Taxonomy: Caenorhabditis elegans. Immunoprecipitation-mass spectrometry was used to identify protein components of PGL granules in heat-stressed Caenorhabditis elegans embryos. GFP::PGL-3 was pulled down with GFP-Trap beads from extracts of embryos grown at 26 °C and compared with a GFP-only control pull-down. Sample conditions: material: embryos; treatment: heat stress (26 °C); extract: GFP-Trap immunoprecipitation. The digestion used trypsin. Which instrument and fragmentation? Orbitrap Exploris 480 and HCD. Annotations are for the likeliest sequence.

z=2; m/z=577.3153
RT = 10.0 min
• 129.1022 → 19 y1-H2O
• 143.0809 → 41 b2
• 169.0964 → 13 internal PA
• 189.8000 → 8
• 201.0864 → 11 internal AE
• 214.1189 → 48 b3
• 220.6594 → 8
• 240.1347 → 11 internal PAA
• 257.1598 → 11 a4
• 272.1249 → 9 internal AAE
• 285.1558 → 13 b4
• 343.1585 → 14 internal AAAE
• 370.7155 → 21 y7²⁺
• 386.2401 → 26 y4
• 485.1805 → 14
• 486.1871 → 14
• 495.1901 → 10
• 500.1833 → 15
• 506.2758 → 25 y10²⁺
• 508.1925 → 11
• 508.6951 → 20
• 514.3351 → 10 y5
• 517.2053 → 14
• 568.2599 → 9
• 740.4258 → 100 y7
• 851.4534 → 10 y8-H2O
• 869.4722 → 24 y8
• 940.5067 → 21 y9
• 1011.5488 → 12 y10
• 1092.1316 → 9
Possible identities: {"AAAAEPEKPAAK": "99%"}
Modified residues: none
Formula: C50H84N14O17
Calculated monoisotopic mass: 1152.6139 Da
Matched intensity: 77%
Backbone bonds with an ion: 6 of 11
Protein: UNC-34 (unc-34, G5EG53)
Residues: 289-300